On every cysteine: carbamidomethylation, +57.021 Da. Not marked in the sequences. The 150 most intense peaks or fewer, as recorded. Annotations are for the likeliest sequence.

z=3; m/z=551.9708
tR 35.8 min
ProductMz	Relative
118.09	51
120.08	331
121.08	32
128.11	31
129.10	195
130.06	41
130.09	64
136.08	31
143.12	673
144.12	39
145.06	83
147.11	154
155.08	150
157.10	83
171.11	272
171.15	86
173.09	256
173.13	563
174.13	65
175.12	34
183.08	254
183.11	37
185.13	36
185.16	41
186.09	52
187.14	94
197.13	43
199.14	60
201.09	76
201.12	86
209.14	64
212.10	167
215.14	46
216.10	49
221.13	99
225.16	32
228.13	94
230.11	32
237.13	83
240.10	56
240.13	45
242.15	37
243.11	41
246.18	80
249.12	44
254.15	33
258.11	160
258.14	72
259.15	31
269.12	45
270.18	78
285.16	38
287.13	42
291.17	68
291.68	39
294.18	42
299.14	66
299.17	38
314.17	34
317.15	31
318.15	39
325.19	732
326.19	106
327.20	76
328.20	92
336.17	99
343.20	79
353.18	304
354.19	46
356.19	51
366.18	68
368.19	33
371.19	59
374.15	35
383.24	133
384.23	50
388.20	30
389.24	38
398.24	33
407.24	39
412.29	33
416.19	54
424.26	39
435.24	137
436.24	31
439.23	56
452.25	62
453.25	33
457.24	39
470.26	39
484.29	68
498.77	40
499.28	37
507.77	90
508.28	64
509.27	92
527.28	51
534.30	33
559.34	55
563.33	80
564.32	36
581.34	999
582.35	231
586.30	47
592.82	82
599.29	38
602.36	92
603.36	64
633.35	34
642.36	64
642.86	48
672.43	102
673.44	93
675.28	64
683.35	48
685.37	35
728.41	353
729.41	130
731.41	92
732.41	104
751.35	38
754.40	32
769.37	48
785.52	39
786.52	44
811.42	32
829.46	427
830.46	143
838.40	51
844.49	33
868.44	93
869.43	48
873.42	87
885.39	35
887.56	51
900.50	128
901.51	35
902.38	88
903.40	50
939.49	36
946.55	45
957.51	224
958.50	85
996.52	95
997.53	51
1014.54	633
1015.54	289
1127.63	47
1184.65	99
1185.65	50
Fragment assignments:
120.08  imm. F
121.08  imm. F+i
129.10  y1-H2O
130.09  y1-NH3
143.12  int. GI-CO
144.12  int. GI-CO+i
147.11  y1
157.10  int. VG
171.11  int. GI
173.09  a2
183.08  b2-H2O
186.09  int. GGA
201.09  b2
209.14  int. HV-CO
221.13  int. TF-CO
228.13  int. GLG
230.11  a3
237.13  int. HV
240.10  b3-H2O
242.15  int. AGI
246.18  y2
249.12  int. TF
258.11  b3
270.18  int. GIV
285.16  int. GLGG
287.13  int. GGAT
291.17  y5^2
291.68  y5^2+i
299.17  int. LGGA
318.15  int. PTH-H2O
327.20  int. GIVG
336.17  int. PTH
343.20  a4
353.18  b4-H2O
354.19  b4-H2O+i
356.19  y6-NH3^2
371.19  b4
383.24  y3
435.24  int. PTHV
436.24  int. PTHV+i
452.25  b5-H2O
453.25  b5-H2O+i
470.26  b5
484.29  y4
498.77  y10-H2O^2
507.77  y10^2
508.28  y10^2+i
509.27  b6-H2O
527.28  b6
563.33  y5-H2O
564.32  y11^2
581.34  y5
582.35  y5+i
592.82  y12^2
633.35  y13-H2O^2
642.36  y13^2
642.86  y13^2+i
728.41  y6
729.41  y6+i
754.40  b9
829.46  y7
830.46  y7+i
900.50  y8
957.51  y9
996.52  y10-H2O
997.53  y10-H2O+i
1014.54  y10
1015.54  y10+i
1127.63  y11
1184.65  y12
1185.65  y12+i
ID: EAGIVGLGGATFPTHVK (confident, 99%)
PTMs: none | Calculated mass: 1652.8886 Da | Explained intensity: 63% | Protein: Ion-translocating oxidoreductase complex subunit C (rnfC, E6MFT2) | Species: Pseudoramibacter alactolyticus

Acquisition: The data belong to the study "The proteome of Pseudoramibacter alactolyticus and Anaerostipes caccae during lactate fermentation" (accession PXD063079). The study covers Anaerostipes caccae and Pseudoramibacter alactolyticus. Conditions of this sample: material: cells; time: mid-exponential phase. Proteins were cut into peptides with trypsin. These are HCD spectra acquired on Q Exactive.